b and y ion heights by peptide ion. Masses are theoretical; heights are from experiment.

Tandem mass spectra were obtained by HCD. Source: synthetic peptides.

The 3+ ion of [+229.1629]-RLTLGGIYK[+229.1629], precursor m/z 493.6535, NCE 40
193.639   1300 = b1++
250.181   100 = b2++
270.173   300 = y2++
300.705   700 = b3++
357.247   200 = b4++
376.276   5898 = y1
385.758   800 = b5++
386.271   900 = b1
414.269   2500 = b6++
470.811   800 = b7++
499.355   100 = b2
539.339   9999 = y2
552.342   400 = b8++
600.403   400 = b3
652.423   900 = y3
709.445   1000 = y4
713.487   200 = b4
766.466   2300 = y5
770.509   500 = b5
827.530   2800 = b6
879.550   400 = y6
940.614   900 = b7
980.598   200 = y7
1093.682   200 = y8
1103.677   400 = b8

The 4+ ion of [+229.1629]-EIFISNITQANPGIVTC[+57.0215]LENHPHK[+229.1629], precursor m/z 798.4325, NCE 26
376.276   645 = y1
472.297   323 = b2
577.645   2580 = y13+++
610.387   968 = y3
615.659   484 = y14+++
619.365   806 = b3
632.327   161 = y8++
682.851   1290 = y9++
715.707   161 = y17+++
732.385   1774 = y10++
788.927   645 = y11++
817.438   1290 = y12++
819.481   645 = b5
861.489   161 = y5
865.964   9999 = y13++
922.986   3225 = y14++
933.524   2258 = b6
958.504   1774 = y15++
990.532   161 = y6
1022.533   645 = y16++
1046.608   1451 = b7
1073.057   1129 = y17++
1147.656   806 = b8
1275.715   161 = b9
1346.752   323 = b10
1460.795   484 = b11

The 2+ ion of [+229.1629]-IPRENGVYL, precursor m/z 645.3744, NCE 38
132.102   1100 = y1
295.165   6000 = y2
343.254   8900 = b1
363.229   900 = b4++
420.250   1300 = b5++
440.307   400 = b2
448.761   4199 = b6++
498.295   5400 = b7++
579.827   5200 = b8++
896.515   1400 = b6
947.495   9999 = y8
995.584   2300 = b7
1158.647   400 = b8

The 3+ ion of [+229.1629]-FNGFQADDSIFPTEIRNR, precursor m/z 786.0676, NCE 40
175.119   6401 = y1
223.135   300 = y3++
279.677   1899 = y4++
289.162   1400 = y2
377.239   3798 = b1
443.249   4699 = y7++
445.263   200 = y3
491.282   3401 = b2
516.783   2700 = y8++
548.303   8998 = b3
558.347   1400 = y4
616.841   4099 = y10++
674.354   1600 = y11++
687.390   600 = y5
695.371   9999 = b4
788.437   1200 = y6
823.430   7299 = b5
885.490   5400 = y7
894.467   2400 = b6
1009.494   3401 = b7
1032.558   1999 = y8
1091.542   800 = b17++
1124.521   6899 = b8
1211.553   4499 = b9
1232.675   900 = y10
1324.637   800 = b10
1347.702   400 = y11

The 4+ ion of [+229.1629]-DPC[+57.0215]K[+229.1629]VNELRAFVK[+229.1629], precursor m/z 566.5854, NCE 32
345.197   5097 = b1
376.276   1400 = y1
425.279   100 = y5++
475.344   1000 = y2
480.273   800 = b4++
481.821   9701 = y6++
524.297   1300 = b9+++
529.807   900 = b5++
546.342   100 = y7++
547.976   100 = b10+++
554.687   100 = y10+++
586.829   900 = b6++
596.999   200 = b11+++
603.364   400 = y8++
608.031   100 = y11+++
622.413   700 = y3
630.022   300 = b12+++
640.382   9999 = y12+++
651.350   7797 = b7++
693.450   1200 = y4
707.892   400 = b8++

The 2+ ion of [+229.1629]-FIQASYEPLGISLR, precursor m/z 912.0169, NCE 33
175.119   3601 = y1
288.203   500 = y2
375.235   1200 = y3
377.239   9999 = b1
378.242   900 = y7++
488.319   400 = y4
490.323   5800 = b2
545.341   800 = y5
618.381   4399 = b3
658.425   100 = y6
689.418   2400 = b4
755.477   6000 = y7
776.450   1600 = b5
884.520   900 = y8
939.514   1000 = b6
1047.583   800 = y9
1068.556   3701 = b7
1134.615   1600 = y10
1165.609   100 = b8
1205.652   1800 = y11
1278.693   300 = b9
1333.711   1899 = y12
1335.715   400 = b10
1446.795   1300 = y13
1448.799   200 = b11

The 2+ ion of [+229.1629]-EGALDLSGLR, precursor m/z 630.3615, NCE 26
175.119   2199 = y1
288.203   200 = y2
345.224   100 = y3
359.213   1600 = b1
416.234   400 = b2
432.257   200 = y4
487.271   700 = b3
545.341   9599 = y5
600.355   700 = b4
660.367   400 = y6
715.382   9999 = b5
773.452   300 = y7
828.466   1000 = b6
844.489   200 = y8
901.510   1800 = y9
915.498   800 = b7
972.520   1600 = b8
1085.604   1300 = b9

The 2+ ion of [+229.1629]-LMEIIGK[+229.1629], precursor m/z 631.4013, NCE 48
343.254   6000 = b1
376.276   1500 = y1
433.297   4599 = y2
474.295   3501 = b2
546.381   2900 = y3
603.337   9999 = b3
659.465   1200 = y4
716.421   2800 = b4
788.508   500 = y5
829.505   700 = b5
886.527   200 = b6
919.548   700 = y6

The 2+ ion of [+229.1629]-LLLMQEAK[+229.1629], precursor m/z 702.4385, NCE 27
343.254   9999 = b1
376.276   4199 = y1
447.313   6498 = y2
456.338   8598 = b2
569.422   7001 = b3
576.355   2800 = y3
700.463   2900 = b4
704.414   3501 = y4
828.521   1200 = b5
835.455   3601 = y5
948.539   2400 = y6
957.564   1700 = b6
1061.623   2300 = y7

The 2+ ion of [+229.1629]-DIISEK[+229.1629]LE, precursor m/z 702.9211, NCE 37
345.197   9999 = b1
458.281   7499 = b2
571.365   5497 = b3
572.853   5497 = b6++
618.402   3601 = y3
629.395   1800 = b7++
658.397   2199 = b4
747.445   2099 = y4
787.440   4799 = b5
834.477   7597 = y5
947.561   5000 = y6
1060.645   3501 = y7

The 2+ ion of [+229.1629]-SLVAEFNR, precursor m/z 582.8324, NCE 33
175.119   7997 = y1
317.202   3000 = b1
430.286   4399 = b2
436.230   4599 = y3
529.355   4699 = b3
600.392   4099 = b4
636.310   1700 = y5
729.434   9999 = b5
735.378   1700 = y6
848.462   1999 = y7
876.503   1700 = b6
990.546   1700 = b7

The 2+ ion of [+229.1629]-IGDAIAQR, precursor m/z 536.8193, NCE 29
175.119   3501 = y1
303.178   300 = y2
343.254   1999 = b1
374.215   400 = y3
400.276   300 = b2
487.299   200 = y4
515.303   9599 = b3
558.336   9999 = y5
586.340   1899 = b4
673.363   300 = y6
699.424   3401 = b5
730.384   2800 = y7
770.461   2800 = b6
898.520   2199 = b7

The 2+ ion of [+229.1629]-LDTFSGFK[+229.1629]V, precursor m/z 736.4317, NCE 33
343.254   5898 = b1
458.281   9999 = b2
475.344   2300 = y2
559.329   1999 = b3
622.413   1100 = y3
677.892   4199 = b8++
679.434   1999 = y4
706.397   2300 = b4
766.466   3200 = y5
793.429   1100 = b5
850.451   1100 = b6
913.534   1600 = y6
997.519   1200 = b7
1014.582   4799 = y7
1129.609   3401 = y8